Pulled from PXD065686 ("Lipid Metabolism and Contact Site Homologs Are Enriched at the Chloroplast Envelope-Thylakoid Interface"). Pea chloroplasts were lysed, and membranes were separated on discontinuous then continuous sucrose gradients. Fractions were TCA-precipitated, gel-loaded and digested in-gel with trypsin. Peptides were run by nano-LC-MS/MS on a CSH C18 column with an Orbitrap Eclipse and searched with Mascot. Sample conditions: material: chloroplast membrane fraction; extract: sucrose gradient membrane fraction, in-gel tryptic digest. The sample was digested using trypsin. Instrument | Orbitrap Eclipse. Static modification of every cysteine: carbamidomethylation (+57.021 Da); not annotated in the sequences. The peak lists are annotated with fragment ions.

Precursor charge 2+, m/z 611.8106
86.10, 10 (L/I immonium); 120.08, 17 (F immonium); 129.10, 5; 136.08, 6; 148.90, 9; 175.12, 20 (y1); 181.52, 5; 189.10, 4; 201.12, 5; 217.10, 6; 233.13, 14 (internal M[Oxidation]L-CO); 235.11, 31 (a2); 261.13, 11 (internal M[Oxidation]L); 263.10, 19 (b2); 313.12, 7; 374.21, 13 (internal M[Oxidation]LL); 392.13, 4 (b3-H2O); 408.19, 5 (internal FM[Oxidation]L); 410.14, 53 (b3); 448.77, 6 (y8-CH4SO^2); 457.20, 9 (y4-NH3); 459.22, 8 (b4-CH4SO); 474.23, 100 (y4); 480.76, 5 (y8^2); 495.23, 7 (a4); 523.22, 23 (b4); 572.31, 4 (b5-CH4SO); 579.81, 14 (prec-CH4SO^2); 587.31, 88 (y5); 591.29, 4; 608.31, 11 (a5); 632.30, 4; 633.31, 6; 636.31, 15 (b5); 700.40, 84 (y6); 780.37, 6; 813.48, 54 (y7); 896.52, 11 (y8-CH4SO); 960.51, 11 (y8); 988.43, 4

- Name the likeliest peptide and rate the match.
  N[Deamidated]FM[Oxidation]LLLPSDR - 99%

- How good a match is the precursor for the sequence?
  From the calculated m/z, 611.8105, an error of +0.2 ppm follows.